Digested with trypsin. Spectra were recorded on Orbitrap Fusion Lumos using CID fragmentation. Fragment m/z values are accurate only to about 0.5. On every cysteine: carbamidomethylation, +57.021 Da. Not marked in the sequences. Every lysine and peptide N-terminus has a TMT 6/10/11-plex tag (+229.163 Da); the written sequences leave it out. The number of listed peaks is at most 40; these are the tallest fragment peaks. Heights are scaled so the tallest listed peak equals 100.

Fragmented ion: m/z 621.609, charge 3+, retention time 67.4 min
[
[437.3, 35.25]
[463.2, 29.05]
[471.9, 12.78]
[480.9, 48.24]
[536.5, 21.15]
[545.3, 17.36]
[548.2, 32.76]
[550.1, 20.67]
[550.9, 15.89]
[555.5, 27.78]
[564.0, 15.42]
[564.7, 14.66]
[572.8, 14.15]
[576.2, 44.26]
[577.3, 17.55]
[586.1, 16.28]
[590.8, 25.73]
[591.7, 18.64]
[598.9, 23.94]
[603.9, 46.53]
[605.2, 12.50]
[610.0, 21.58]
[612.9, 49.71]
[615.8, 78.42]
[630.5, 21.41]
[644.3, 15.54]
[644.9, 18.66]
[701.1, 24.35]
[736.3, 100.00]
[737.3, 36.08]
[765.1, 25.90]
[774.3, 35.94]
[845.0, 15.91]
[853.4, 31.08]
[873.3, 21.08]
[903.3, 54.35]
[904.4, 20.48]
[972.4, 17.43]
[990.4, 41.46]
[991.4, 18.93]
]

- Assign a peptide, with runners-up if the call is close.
  #1 CTGPEESHCLQCR, confident

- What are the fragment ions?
  736.3 y5
615.8 precursor-18^3
903.3 b6
480.9 y7^2
576.2 y4
990.4 b7
774.3 b5
437.3 y6^2
548.2 b3
463.2 y3
765.1 b11^2
701.1 b10^2
610.0 y9^2
873.3 y6
904.4 b6 13C
991.4 b7 13C
577.3 y4 13C
545.3 y8^2
845.0 b12^2
644.3 b9^2
564.7 b8^2